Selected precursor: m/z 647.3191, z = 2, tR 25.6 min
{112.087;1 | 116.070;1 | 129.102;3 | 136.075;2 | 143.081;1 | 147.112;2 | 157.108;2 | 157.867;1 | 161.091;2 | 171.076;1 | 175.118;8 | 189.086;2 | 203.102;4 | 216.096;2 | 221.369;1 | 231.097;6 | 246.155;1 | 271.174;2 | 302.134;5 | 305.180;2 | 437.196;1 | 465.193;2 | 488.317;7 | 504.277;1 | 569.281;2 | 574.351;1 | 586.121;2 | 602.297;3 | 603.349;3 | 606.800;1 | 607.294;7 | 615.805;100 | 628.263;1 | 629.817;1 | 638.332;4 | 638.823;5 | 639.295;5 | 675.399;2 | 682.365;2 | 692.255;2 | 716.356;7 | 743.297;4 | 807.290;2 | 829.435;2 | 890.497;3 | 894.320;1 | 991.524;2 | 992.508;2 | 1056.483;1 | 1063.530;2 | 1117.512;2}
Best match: TEAYLPDDKNK
How sure: 90%
Also possible: none
Modified residues: none; Calculated mass: 1292.6248 Da; Protein's organism: Homo sapiens; Stretches of unproven order: T1-E2, P6-D7, D8-N10
Annotated peaks:
y6 716.356
b2 231.097
b3 302.134
a2 203.102
y1-H2O 129.102
y9 1063.530
y7 829.435
y8 992.508
y1 147.112
imm Y 136.075
b4 465.193
y4 504.277
Another precursor seems to contribute: STNTSQTGLVGTK (2+), giving b2 189.086, y3 305.180, y6 574.351, y7 675.399, y9 890.497

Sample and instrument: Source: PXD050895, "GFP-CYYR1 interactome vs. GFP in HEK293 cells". This sample is of Homo sapiens origin. The sample: strain: HEK293; material: cell lysate; extract: GFP-Trap affinity pull-down. Proteolysis: trypsin. These are HCD spectra acquired on Q Exactive HF-X.